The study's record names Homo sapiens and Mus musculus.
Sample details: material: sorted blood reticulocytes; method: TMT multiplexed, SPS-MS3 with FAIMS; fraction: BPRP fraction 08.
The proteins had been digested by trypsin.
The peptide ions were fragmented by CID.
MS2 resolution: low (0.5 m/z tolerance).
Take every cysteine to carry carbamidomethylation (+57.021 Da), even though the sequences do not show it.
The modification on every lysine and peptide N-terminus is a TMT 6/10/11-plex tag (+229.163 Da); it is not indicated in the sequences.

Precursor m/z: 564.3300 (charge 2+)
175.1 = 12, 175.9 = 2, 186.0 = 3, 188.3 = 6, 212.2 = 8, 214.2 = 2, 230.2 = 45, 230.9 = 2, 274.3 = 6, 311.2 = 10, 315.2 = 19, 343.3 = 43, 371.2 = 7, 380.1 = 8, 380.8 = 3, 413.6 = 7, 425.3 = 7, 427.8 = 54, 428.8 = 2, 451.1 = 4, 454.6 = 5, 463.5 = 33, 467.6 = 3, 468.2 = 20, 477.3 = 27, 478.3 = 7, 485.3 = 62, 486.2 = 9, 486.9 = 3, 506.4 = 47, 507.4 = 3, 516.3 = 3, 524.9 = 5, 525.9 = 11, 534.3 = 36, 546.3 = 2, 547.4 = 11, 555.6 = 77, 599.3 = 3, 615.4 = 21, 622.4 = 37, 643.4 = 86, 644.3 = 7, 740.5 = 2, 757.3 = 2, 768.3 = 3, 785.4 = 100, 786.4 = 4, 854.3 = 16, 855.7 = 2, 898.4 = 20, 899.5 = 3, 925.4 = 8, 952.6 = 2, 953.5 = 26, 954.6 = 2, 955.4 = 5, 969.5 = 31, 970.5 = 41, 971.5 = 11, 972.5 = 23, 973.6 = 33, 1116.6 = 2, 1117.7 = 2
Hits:
1) IYHPNVR, 98%
PTMs: only the fixed ones; Molecular formula: C49[13C]4H83N14[15N]O12; Calculated mass: 1126.6450 Da; Explained intensity: 63%; Source protein: Ubiquitin/ISG15-conjugating enzyme E2 L6 (Ube2l6, Q9QZU9); Residues: 74-80; Species: Mus musculus; Observed mass: 1126.645 Da
What each peak is: 175.1 y1, 274.3 y2, 315.2 a1, 343.3 b1, 371.2 y3-NH3, 427.8 b5^2+, 468.2 y4-NH3, 477.3 b6^2+, 485.3 y4, 486.2 y4 isotope, 506.4 b2, 507.4 b2 isotope, 555.6 prec-H2O^2+, 615.4 a3, 622.4 y5, 643.4 b3, 644.3 b3 isotope, 740.5 b4, 768.3 y6-NH3, 785.4 y6, 786.4 y6 isotope, 854.3 b5, 925.4 a6, 953.5 b6, 954.6 b6 isotope